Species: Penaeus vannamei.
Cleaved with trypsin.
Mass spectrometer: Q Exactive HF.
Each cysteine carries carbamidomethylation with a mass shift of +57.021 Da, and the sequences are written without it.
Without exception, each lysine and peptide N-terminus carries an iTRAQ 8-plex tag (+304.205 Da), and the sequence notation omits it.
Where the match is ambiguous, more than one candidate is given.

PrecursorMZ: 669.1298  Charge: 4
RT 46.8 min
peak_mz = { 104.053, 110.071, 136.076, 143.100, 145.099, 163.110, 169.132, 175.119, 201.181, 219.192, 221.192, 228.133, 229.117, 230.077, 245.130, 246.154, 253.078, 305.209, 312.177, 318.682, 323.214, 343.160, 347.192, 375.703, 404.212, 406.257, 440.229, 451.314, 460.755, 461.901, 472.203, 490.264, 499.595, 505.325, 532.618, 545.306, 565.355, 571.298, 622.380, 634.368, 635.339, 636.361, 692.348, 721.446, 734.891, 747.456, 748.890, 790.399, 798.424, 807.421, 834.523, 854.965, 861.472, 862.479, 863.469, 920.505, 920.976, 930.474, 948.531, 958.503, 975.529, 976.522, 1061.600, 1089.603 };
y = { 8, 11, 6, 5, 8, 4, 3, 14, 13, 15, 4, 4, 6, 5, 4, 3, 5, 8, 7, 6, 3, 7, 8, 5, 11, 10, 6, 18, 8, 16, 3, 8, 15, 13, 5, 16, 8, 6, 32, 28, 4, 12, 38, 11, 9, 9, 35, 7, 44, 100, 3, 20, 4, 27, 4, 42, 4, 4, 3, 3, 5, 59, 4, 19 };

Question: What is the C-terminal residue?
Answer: Lysine (K).

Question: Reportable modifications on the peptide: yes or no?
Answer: Nope.

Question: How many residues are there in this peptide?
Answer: 18 residues in total.

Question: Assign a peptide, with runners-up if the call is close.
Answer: ELRDHADQNIVIMLVGNK
Reliability: 0.99

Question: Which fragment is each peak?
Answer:
451.31 → y1
565.36 → y2
622.38 → y3
721.45 → y4
571.30 → b7++
692.35 → b9++
461.90 → b9+++
748.89 → b10++
499.60 → b10+++
798.42 → b11++
532.62 → b11+++
854.97 → b12++
406.26 → a1
104.05 → imm. M
110.07 → imm. H
305.21 → tag ion

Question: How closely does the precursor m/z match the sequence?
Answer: That is an error of +0.3 ppm, since the calculated m/z is 669.1296.

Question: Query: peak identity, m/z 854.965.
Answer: The ion at m/z 854.965 is b12++, corresponding to the first 12 residues (ELRDHADQNIVI), charge 2+.

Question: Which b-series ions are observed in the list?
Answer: b7, b9, b10, b11 and b12.